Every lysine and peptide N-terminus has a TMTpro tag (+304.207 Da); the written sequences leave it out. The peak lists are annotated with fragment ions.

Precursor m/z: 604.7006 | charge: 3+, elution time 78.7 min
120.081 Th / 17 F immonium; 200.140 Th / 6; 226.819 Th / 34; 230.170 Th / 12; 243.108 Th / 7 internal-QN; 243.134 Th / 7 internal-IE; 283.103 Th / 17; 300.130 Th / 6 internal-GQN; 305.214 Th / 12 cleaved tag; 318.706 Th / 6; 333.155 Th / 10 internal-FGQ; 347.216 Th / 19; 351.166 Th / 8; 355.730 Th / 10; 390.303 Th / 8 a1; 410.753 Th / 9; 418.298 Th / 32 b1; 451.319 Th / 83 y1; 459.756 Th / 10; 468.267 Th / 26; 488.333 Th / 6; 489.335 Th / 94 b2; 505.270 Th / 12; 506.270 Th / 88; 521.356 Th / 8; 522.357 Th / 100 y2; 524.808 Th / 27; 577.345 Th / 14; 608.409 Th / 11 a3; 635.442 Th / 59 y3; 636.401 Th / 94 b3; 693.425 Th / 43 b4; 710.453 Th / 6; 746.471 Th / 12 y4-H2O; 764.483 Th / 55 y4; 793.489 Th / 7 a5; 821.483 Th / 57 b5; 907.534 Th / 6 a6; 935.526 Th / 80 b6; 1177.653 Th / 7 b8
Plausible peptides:
* LAFGQNIELAK, probability 99%
Elemental formula: C71[13C]14H140N16[15N]4O22; Calculated mass: 1811.0802 Da; Intensity explained: 72%; Protein's organism: Bdellovibrio bacteriovorus; Observed mass: 1811.080 Da; Residues whose order the peaks leave open: none

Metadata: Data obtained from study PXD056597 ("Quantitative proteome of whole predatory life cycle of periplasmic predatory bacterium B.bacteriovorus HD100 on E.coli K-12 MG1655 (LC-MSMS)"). The sample is from Bdellovibrio bacteriovorus HD100. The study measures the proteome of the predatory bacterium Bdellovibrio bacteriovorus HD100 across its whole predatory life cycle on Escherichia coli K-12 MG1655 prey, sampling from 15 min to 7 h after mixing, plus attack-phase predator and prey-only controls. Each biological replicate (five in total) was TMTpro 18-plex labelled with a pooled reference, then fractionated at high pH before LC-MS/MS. Recorded for this sample: strain: HD100 and K-12 MG1655; material: cell pellet; genotype: wild type; medium: Ca/HEPES buffer. Peptides were generated by digestion with trypsin. Instrument of acquisition: Orbitrap Fusion Lumos.